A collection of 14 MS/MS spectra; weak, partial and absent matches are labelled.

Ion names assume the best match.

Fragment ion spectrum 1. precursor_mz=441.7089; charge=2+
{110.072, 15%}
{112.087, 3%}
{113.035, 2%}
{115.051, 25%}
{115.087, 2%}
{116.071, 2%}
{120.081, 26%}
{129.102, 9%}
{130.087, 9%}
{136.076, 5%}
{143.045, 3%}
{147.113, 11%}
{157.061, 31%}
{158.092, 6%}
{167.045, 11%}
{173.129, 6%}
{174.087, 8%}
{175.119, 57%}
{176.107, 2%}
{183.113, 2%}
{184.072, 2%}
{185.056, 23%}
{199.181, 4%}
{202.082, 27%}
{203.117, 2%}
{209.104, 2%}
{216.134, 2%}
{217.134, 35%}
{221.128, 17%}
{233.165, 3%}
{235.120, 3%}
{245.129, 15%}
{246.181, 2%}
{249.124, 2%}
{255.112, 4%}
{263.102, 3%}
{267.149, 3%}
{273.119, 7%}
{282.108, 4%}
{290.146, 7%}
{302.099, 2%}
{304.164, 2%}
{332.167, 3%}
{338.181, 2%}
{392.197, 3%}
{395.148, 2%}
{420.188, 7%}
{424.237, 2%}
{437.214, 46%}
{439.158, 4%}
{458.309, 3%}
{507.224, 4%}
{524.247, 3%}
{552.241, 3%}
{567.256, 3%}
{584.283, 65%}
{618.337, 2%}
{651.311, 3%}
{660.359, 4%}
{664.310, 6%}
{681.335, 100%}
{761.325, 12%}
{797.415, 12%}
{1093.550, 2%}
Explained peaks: 175.119 is y1; 290.146 is y2; 437.214 is y3; 584.283 is y4; 681.335 is y5; 202.082 is b2; 158.092 is y1-NH3; 273.119 is y2-NH3; 420.188 is y3-NH3; 567.256 is y4-NH3; 664.310 is y5-NH3; 332.167 is y5-H2O^2+; 184.072 is b2-H2O; 185.056 is b2-NH3; 282.108 is b3-NH3; 174.087 is a2; 217.134 is internal-PF-CO; 245.129 is internal-PF; 263.102 is internal-FD; 392.197 is internal-PFF; 507.224 is internal-PFFD; 112.087 is immonium R-NH3; 120.081 is immonium F
Assignment: SNPFFDR
Conf.: fairly high
Theoretical neutral mass: 881.4032 Da
Bond coverage: 5 of 6

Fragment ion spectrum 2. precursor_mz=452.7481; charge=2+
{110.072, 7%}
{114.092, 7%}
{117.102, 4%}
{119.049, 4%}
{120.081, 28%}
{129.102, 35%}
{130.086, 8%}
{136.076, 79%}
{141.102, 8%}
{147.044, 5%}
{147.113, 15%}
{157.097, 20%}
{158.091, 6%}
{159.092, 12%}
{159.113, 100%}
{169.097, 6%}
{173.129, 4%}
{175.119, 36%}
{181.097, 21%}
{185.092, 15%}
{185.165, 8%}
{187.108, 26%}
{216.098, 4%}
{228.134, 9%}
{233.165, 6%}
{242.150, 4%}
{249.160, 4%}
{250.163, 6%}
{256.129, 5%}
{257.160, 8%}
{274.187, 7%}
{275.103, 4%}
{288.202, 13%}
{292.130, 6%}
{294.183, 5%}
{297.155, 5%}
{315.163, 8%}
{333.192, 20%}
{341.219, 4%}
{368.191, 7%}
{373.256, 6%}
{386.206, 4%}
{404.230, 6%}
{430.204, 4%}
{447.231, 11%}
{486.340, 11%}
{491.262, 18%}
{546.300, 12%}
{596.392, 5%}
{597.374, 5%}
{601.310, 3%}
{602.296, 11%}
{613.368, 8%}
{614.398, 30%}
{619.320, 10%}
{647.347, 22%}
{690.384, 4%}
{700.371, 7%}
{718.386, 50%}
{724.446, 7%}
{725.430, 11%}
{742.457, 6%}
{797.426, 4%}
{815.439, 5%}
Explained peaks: 147.113 is y1; 333.192 is y2; 404.230 is y3; 491.262 is y4; 619.320 is y5; 718.386 is y6; 187.108 is b2; 129.102 is y1-H2O; 130.086 is y1-NH3; 601.310 is y5-H2O; 602.296 is y5-NH3; 700.371 is y6-H2O; 169.097 is b2-H2O; 159.113 is a2; 386.206 is internal-VQSA; 159.092 is immonium W
Assignment: SVVQSAWK
Conf.: high
Theoretical neutral mass: 903.4814 Da
Bond coverage: 6 of 7
Source protein: NIF3-like protein 1 (LOC118266746, A0A9R0E5K9)
Position in protein: 107-114
Organism: Spodoptera frugiperda

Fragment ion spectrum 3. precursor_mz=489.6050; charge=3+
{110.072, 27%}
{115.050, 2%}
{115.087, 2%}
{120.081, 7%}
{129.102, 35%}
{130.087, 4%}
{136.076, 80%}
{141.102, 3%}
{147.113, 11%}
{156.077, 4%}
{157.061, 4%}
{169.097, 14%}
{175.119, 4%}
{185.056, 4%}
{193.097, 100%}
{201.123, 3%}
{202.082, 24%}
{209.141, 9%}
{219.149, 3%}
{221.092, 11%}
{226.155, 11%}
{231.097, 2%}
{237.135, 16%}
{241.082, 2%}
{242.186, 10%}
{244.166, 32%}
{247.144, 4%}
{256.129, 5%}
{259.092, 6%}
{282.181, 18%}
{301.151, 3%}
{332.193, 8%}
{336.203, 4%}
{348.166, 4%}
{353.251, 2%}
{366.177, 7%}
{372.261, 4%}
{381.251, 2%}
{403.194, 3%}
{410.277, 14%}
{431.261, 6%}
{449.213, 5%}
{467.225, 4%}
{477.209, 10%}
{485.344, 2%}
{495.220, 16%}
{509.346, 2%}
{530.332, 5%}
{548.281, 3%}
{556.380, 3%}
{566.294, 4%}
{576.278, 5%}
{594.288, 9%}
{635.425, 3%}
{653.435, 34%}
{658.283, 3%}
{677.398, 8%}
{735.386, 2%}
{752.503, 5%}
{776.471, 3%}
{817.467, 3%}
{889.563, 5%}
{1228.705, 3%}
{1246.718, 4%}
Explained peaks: none made
Assignment: no peptide assigned

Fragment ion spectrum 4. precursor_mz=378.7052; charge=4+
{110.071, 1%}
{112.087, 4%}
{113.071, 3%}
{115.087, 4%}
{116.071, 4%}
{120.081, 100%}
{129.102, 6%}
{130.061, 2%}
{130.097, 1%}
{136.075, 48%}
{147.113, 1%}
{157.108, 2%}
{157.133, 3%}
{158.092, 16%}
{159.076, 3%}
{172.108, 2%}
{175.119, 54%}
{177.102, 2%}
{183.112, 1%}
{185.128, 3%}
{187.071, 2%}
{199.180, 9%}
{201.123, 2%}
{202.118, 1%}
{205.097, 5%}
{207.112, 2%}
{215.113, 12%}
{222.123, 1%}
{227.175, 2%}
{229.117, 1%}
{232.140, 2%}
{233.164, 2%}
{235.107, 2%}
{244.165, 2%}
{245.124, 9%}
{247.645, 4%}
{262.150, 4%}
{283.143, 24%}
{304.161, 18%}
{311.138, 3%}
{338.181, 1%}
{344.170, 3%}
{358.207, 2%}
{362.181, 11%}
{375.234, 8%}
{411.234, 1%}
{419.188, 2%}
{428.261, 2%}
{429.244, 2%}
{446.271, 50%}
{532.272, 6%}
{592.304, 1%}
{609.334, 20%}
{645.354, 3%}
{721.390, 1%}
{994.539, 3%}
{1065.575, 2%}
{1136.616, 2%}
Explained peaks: 175.119 is y1; 247.645 is y3^2+; 994.539 is y8; 1065.575 is y9; 1136.616 is y10; 157.108 is y1-H2O; 158.092 is y1-NH3; 233.164 is a2; 159.076 is internal-DA-CO; 187.071 is internal-DA; 201.123 is internal-LD-CO; 229.117 is internal-LD; 112.087 is immonium R-NH3; 120.081 is immonium F; 136.075 is immonium Y
Assignment: FLDAAGSKLDYRR
Conf.: very low
Lower-ranked matches: LIDGIFENYLSAR as its M+1 isotope (very low)
More than one sequence is compatible with the scan.

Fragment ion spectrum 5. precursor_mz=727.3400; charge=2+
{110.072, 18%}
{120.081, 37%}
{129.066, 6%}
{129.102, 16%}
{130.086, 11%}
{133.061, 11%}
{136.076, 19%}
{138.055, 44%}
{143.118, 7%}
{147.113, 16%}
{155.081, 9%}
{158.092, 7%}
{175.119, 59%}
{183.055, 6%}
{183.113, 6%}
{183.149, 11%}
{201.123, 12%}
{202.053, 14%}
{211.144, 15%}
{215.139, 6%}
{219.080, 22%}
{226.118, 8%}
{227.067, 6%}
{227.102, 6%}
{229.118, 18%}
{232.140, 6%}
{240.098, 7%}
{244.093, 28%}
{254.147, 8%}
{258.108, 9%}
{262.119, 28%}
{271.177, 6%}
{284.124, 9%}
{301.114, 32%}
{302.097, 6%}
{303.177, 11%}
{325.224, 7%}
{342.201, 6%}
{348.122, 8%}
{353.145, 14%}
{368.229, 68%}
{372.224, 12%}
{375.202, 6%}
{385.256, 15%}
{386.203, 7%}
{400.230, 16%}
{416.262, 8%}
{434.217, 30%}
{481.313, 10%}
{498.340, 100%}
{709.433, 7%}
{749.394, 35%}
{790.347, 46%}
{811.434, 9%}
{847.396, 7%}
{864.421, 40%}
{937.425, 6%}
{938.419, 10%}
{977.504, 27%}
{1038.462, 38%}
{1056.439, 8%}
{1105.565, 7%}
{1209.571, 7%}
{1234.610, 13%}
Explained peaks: 175.119 is y1; 232.140 is y2; 303.177 is y3; 416.262 is y4; 258.108 is b3; 158.092 is y1-NH3; 240.098 is b3-H2O; 136.076 is immonium Y
Assignment: ADAWSGATDYLAGR
Conf.: low

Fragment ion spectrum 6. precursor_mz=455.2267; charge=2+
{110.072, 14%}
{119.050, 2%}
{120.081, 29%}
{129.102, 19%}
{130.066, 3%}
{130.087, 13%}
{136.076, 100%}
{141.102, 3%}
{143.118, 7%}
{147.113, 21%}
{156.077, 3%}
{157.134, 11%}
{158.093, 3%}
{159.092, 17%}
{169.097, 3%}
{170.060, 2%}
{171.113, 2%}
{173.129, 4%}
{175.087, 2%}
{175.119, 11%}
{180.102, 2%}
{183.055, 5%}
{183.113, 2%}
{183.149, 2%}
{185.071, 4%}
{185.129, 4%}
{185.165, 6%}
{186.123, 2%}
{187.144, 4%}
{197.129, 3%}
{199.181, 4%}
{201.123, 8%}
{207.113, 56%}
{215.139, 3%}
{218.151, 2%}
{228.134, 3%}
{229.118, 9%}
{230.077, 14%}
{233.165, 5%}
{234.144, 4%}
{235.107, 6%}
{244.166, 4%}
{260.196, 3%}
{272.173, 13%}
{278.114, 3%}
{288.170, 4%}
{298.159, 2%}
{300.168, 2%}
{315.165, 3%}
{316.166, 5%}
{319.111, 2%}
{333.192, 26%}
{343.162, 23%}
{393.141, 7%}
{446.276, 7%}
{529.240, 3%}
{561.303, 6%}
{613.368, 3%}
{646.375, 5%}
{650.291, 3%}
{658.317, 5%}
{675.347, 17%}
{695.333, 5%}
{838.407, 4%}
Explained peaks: 147.113 is y1; 333.192 is y2; 446.276 is y3; 561.303 is y4; 675.347 is y5; 838.407 is y6; 235.107 is b2; 129.102 is y1-H2O; 130.087 is y1-NH3; 316.166 is y2-NH3; 658.317 is y5-NH3; 207.113 is a2; 201.123 is internal-DL-CO; 229.118 is internal-DL; 230.077 is internal-ND; 278.114 is internal-YN; 343.162 is internal-NDL; 393.141 is internal-YND; 529.240 is internal-NDLW; 136.076 is immonium Y; 159.092 is immonium W
Assignment: AYNDLWK
Conf.: high
Theoretical neutral mass: 908.4392 Da
Bond coverage: 6 of 6

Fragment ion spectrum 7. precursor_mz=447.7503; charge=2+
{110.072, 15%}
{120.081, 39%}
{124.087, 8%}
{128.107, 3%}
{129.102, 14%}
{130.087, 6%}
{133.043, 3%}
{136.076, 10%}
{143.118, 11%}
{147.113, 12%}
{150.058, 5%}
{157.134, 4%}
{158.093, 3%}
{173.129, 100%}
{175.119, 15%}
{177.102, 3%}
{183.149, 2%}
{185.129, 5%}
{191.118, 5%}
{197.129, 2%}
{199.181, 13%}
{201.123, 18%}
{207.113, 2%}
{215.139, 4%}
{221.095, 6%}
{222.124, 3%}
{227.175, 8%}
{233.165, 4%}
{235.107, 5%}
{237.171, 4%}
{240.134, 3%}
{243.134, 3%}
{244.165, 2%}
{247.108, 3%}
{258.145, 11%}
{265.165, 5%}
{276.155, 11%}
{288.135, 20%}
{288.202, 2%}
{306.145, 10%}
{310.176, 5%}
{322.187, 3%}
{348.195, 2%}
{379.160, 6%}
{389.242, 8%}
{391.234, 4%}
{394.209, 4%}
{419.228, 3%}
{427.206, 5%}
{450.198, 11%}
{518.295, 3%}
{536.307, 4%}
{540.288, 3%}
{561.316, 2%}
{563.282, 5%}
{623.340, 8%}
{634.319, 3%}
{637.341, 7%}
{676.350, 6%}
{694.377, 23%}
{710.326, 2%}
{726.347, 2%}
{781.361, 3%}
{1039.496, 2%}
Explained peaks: 147.113 is y1; 276.155 is y2; 389.242 is y3; 536.307 is y4; 623.340 is y5; 694.377 is y6; 201.123 is b2; 129.102 is y1-H2O; 130.087 is y1-NH3; 258.145 is y2-H2O; 518.295 is y4-H2O; 173.129 is a2; 244.165 is a3; 157.134 is internal-LA-CO; 185.129 is internal-LA; 207.113 is internal-SF-CO; 215.139 is internal-IE-CO; 235.107 is internal-SF; 243.134 is internal-IE; 288.135 is internal-ASF-H2O; 306.145 is internal-ASF; 348.195 is internal-SFI; 419.228 is internal-LASF; 120.081 is immonium F
Assignment: SLASFIEK
Conf.: fairly high
Theoretical neutral mass: 893.4858 Da
Bond coverage: 6 of 7
Source protein: Luciferin 4-monooxygenase (LOC118281719, A0A9R0DTK2)
Position in protein: 148-155
Organism: Spodoptera frugiperda

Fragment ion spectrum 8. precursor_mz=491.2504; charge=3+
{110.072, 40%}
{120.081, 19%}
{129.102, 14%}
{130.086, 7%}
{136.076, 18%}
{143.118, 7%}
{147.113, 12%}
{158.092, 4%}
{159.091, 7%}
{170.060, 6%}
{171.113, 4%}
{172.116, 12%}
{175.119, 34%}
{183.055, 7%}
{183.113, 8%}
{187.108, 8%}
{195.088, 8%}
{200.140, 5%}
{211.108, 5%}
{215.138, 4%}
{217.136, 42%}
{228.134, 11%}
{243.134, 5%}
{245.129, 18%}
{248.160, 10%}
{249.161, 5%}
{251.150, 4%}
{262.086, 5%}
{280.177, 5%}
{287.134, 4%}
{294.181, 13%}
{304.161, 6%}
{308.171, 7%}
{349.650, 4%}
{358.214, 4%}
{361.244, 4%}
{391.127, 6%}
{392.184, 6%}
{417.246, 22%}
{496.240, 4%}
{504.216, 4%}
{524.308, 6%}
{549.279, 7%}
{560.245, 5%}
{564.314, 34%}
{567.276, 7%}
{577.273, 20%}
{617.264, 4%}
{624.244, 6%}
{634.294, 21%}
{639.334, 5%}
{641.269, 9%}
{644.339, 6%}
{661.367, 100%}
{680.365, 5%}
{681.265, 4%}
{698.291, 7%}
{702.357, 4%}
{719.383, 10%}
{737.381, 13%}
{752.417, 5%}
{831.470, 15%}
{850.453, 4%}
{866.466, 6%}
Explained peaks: none made
Assignment: no confident match

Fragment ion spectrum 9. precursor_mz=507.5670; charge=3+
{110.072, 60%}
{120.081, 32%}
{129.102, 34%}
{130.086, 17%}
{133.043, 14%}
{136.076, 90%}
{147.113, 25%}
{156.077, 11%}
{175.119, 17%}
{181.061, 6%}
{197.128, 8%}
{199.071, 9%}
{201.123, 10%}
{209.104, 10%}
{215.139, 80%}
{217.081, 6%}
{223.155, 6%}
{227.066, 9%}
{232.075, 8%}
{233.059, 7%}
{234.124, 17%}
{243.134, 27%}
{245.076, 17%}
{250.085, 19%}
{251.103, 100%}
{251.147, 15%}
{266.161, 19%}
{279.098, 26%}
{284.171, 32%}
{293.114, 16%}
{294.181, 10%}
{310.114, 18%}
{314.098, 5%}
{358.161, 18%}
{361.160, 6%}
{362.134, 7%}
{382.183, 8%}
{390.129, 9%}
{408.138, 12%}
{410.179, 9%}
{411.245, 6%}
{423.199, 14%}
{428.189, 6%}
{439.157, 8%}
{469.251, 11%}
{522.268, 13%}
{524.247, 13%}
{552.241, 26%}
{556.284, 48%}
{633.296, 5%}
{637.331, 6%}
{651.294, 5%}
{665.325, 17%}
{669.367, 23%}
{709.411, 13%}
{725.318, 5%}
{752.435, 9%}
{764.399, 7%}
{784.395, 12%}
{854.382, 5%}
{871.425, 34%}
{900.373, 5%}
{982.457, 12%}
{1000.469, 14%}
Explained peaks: 147.113 is y1; 284.171 is y2; 469.251 is y4; 556.284 is y5; 669.367 is y6; 784.395 is y7; 871.425 is y8; 1000.469 is y9; 243.134 is b2; 358.161 is b3; 129.102 is y1-H2O; 130.086 is y1-NH3; 266.161 is y2-H2O; 982.457 is y9-H2O; 215.139 is a2; 199.071 is internal-ES-H2O; 201.123 is internal-IS; 209.104 is internal-AH; 217.081 is internal-ES; 227.066 is internal-ED-H2O; 245.076 is internal-ED; 251.103 is internal-DY-CO; 279.098 is internal-DY; 293.114 is internal-YE; 390.129 is internal-EDY-H2O; 408.138 is internal-EDY; 410.179 is internal-SNAH; 110.072 is immonium H; 136.076 is immonium Y
Assignment: LEDYESDISNAHK
Conf.: high
Theoretical neutral mass: 1519.6791 Da
Bond coverage: 10 of 12
Source protein: Protein Aatf (LOC118266453, A0A9R0D0A4)
Position in protein: 359-371
Organism: Spodoptera frugiperda

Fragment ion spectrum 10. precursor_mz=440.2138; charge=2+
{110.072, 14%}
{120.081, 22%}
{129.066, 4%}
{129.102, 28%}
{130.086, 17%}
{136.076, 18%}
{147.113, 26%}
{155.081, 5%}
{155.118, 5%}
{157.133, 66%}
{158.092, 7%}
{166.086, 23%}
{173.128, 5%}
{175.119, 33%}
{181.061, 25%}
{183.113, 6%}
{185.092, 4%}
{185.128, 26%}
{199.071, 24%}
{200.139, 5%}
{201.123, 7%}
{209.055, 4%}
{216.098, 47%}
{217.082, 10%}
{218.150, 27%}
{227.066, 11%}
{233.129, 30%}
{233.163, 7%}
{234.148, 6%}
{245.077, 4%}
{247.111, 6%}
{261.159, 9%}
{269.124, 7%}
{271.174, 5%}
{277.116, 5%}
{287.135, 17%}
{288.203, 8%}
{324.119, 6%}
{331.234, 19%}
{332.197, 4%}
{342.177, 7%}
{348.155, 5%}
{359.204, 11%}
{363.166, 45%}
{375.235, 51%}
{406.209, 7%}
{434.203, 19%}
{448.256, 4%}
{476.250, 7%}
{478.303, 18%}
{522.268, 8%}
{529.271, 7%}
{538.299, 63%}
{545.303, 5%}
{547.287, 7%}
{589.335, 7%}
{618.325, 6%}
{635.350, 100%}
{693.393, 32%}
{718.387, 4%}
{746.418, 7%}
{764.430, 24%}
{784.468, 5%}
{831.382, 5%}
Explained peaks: 175.119 is y1; 288.203 is y2; 375.235 is y3; 538.299 is y4; 635.350 is y5; 245.077 is b2; 158.092 is y1-NH3; 271.174 is y2-NH3; 618.325 is y5-NH3; 227.066 is b2-H2O; 324.119 is b3-H2O; 217.082 is a2; 348.155 is internal-PYS; 136.076 is immonium Y
Assignment: EDPYSLR
Conf.: fairly high
Theoretical neutral mass: 878.4134 Da
Bond coverage: 5 of 6

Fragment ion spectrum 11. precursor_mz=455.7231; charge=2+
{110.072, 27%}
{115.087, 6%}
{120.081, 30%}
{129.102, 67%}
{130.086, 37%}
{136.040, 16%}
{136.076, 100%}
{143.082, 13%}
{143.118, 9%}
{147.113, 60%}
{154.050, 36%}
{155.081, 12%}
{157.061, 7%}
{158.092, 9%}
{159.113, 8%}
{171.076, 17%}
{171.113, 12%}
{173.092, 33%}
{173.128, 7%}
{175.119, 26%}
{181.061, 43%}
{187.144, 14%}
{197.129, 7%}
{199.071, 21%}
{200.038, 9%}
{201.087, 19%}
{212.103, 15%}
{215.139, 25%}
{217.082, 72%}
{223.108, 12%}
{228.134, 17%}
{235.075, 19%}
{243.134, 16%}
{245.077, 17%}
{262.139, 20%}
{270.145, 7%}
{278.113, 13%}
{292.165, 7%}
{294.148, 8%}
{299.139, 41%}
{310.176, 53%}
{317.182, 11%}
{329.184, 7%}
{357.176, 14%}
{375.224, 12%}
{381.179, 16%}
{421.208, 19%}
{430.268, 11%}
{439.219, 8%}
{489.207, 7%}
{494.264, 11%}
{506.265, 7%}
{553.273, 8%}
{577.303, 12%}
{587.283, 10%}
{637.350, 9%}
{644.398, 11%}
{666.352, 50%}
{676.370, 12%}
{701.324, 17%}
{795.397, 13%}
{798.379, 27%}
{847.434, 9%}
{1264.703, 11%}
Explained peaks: 147.113 is y1; 262.139 is y2; 375.224 is y3; 506.265 is y4; 577.303 is y5; 676.370 is y6; 235.075 is b2; 129.102 is y1-H2O; 130.086 is y1-NH3; 171.076 is b2-CH4SO; 270.145 is b3-CH4SO
Assignment: SM(+15.99)VAMLDK
Conf.: fairly high
Theoretical neutral mass: 909.4300 Da
Bond coverage: 6 of 7

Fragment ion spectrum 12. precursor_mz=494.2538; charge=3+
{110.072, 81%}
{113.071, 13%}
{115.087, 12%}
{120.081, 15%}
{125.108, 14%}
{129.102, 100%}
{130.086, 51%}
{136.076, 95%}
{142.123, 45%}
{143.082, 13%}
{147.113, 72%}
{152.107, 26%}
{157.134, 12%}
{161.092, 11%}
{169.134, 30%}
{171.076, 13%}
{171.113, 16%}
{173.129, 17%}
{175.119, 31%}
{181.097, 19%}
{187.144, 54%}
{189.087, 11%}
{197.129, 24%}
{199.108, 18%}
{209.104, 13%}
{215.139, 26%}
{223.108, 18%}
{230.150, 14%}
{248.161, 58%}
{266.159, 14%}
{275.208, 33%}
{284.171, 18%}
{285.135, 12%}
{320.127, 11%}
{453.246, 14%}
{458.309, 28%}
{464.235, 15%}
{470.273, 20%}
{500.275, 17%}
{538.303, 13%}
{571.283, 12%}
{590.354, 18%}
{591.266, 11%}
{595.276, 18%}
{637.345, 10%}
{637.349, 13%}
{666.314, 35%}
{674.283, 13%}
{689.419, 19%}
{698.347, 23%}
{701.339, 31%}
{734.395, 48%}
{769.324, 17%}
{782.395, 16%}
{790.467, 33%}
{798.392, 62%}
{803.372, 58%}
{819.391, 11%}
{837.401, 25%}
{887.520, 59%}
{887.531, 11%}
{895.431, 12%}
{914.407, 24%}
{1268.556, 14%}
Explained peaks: none made
Assignment: none found

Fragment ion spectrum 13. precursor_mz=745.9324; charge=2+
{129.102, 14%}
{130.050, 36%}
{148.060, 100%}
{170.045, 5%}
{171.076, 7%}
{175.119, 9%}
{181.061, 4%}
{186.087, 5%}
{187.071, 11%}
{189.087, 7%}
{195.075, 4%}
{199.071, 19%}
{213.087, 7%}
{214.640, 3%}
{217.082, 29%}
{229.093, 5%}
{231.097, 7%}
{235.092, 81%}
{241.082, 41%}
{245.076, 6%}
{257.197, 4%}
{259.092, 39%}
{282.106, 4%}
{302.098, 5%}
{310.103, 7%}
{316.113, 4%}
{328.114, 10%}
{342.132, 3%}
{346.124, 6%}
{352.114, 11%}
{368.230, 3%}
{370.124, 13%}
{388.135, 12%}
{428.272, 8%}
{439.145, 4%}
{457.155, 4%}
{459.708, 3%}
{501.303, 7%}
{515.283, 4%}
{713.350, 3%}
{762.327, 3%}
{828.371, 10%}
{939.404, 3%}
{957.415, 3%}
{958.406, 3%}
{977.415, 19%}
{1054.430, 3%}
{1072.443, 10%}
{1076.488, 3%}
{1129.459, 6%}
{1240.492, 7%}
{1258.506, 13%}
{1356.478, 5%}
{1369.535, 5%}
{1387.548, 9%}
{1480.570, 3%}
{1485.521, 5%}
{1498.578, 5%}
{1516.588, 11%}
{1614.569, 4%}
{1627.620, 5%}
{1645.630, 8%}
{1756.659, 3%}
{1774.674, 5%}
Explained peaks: none made
Assignment: no peptide assigned

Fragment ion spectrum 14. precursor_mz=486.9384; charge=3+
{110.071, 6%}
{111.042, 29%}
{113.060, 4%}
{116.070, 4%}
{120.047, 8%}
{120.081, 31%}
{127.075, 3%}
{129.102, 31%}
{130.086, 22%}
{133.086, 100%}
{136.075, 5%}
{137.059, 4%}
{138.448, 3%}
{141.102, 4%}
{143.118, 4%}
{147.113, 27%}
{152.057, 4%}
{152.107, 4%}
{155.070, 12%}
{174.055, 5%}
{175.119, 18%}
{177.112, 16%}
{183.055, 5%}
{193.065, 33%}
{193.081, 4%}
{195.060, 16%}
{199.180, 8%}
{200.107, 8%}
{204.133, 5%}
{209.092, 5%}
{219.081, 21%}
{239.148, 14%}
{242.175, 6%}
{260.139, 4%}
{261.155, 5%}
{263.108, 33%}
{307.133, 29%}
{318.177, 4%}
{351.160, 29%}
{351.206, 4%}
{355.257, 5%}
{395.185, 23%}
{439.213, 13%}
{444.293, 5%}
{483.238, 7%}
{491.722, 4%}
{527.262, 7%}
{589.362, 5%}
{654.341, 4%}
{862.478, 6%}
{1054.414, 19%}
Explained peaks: none made
Assignment: no peptide assigned

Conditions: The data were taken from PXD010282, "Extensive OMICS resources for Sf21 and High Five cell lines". Species listed for the study: Spodoptera frugiperda and Trichoplusia ni. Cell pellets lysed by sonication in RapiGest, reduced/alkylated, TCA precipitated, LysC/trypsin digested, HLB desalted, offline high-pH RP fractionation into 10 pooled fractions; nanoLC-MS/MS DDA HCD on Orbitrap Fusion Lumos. The proteins had been digested by trypsin. The peak lists were processed by MaxQuant, which moves fragments of known charge to their 1+ m/z.